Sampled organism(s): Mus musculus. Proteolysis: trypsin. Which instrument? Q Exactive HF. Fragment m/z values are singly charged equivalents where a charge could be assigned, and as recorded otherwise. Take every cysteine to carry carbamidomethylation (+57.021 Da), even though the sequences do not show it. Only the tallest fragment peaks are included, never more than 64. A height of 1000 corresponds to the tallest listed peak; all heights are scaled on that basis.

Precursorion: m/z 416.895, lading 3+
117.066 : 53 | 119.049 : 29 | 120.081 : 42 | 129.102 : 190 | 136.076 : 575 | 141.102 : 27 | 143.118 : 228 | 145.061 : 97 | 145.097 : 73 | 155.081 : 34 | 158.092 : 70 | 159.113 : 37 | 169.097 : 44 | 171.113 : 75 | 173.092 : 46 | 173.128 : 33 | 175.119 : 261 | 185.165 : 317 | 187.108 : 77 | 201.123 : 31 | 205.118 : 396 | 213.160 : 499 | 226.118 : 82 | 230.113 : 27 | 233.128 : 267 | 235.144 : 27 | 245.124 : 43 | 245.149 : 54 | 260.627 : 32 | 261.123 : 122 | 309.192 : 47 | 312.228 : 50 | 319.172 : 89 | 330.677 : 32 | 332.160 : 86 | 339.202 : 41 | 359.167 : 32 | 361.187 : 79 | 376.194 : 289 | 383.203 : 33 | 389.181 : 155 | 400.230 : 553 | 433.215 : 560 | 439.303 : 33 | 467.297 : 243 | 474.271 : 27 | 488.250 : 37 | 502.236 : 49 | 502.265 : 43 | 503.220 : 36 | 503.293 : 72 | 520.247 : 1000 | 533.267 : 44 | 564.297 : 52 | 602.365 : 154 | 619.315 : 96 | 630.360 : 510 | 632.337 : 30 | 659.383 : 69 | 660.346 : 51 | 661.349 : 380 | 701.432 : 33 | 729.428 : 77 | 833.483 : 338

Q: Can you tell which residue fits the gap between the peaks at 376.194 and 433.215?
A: Gap 57.021: glycine (G), residue mass 57.021.

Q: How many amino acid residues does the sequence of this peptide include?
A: The peptide has 13 residues.

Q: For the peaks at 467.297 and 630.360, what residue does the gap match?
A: A gap of 163.063 fits tyrosine (Y), residue mass 163.063.

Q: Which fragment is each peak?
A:
* 175.119 = y1+ +R
* 319.172 = y3+ +GS
* 376.194 = y4+ +G
* 433.215 = y5+ +G
* 520.247 = y6+ +S
* 260.627 = y6++
* 619.315 = y7+ +V
* 467.297 = b5+
* 630.360 = b6+ +Y
* 729.428 = b7+ +V
* 158.092 = y1-NH3+
* 245.124 = y2-NH3+
* 359.167 = y4-NH3+
* 502.236 = y6-H2O+
* 503.220 = y6-NH3+
* 141.102 = b3-H2O++
* 439.303 = a5+
* 602.365 = a6+
* 701.432 = a7+
* 117.066 = internal SG-CO
* 143.118 = internal IG-CO
* 145.061 = internal SG
* 155.081 = internal GP
* 159.113 = internal VS-CO
* 169.097 = internal PA
* 171.113 = internal IG
* 187.108 = internal VS
* 226.118 = internal GPA
* 332.160 = internal PAY
* 339.202 = internal IGPA
* 389.181 = internal GPAY
* 136.076 = Y immonium

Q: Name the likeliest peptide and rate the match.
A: KIGPAYVSGGGSR, 0.99

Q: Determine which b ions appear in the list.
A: b5, b6 and b7.

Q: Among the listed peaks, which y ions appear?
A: y1, y3, y4, y5, y6 and y7.

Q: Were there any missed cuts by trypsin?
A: Missed cleavage count: 1; located after K1.